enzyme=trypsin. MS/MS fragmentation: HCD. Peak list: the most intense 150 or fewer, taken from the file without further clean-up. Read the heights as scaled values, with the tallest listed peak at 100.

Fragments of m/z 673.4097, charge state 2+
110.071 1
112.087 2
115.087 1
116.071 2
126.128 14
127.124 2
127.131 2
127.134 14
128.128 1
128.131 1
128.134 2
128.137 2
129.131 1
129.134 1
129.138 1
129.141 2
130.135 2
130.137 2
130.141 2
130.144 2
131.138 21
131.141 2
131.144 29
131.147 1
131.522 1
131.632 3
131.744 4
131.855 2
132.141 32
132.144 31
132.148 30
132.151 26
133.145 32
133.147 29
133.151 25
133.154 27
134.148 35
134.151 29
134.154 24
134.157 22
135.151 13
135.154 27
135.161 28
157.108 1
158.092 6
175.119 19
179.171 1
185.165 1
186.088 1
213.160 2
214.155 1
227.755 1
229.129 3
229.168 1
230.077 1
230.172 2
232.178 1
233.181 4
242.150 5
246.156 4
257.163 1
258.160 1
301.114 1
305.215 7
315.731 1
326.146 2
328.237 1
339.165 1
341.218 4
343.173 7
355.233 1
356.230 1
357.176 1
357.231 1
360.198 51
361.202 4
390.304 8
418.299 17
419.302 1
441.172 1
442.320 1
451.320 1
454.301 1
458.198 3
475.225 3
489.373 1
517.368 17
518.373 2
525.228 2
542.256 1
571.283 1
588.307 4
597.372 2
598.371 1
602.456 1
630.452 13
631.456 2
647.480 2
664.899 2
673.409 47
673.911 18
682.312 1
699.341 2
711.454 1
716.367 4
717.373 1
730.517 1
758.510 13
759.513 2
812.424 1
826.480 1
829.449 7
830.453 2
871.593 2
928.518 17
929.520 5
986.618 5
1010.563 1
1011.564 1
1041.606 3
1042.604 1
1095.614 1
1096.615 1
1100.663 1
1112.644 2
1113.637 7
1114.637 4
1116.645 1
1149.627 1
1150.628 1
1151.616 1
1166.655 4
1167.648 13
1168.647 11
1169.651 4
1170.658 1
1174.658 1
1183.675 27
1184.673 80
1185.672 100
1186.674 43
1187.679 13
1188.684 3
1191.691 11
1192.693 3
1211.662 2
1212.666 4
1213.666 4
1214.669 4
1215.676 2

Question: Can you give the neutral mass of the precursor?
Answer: The value is 1344.805 Da, the product of (m/z − 1.00728) and 2.

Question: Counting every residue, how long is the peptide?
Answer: Number of residues: 9.

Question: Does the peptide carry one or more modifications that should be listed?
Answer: Affirmative: a TMTpro tag on the N-terminus.

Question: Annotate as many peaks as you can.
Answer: y1 +R (175.119), y2 +A (246.156), y3 +N (360.198), y4 +D (475.225), y5 +I (588.307), y6 +Q (716.367), y7 +L (829.449), y8 +V (928.518), b1 +[TMTpro]-I (418.299), b2 +V (517.368), b3 +L (630.452), b4 +Q (758.510), b5 +I (871.593), b6 +D (986.618), b7 +N (1100.663), y1-H2O (157.108), y1-NH3 (158.092), y2-NH3 (229.129), y3-NH3 (343.173), y4-NH3 (458.198), y5-NH3 (571.283), y6-NH3 (699.341), y7-NH3 (812.424), a1 (390.304), a2 (489.373), a3 (602.456), a4 (730.517), precursor-NH3(2+) (664.899), precursor(2+) (673.409), int(DNA) (301.114), int(VLQ) (341.218), int(LQI) (355.233), int(QID) (357.176), int(VLQI) (454.301), immonium R-NH3 (112.087), cleaved tag (305.215), reporter (126.128), reporter (127.124), reporter (127.131), reporter (127.134), reporter (128.128), reporter (128.131), reporter (128.134), reporter (128.137), reporter (129.131), reporter (129.134), reporter (129.138), reporter (129.141), reporter (130.135), reporter (130.137), reporter (130.141), reporter (130.144), reporter (131.138), reporter (131.141), reporter (131.144), reporter (131.147), reporter (132.141), reporter (132.144), reporter (132.148), reporter (132.151), reporter (133.145), reporter (133.147), reporter (133.151), reporter (133.154), reporter (134.148), reporter (134.151), reporter (134.154), reporter (134.157), reporter (135.151), reporter (135.154), reporter (135.161), y3 M+1 (361.202), b1 M+1 (419.302), b2 M+1 (518.373), b3 M+1 (631.456), precursor(2+) M+1 (673.911), y6 M+1 (717.373), b4 M+1 (759.513), y7 M+1 (830.453), y8 M+1 (929.520)

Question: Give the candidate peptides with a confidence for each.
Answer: [TMTpro]-IVLQIDNAR
Assignment confidence: very strong

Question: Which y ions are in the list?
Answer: y1, y2, y3, y4, y5, y6, y7 and y8.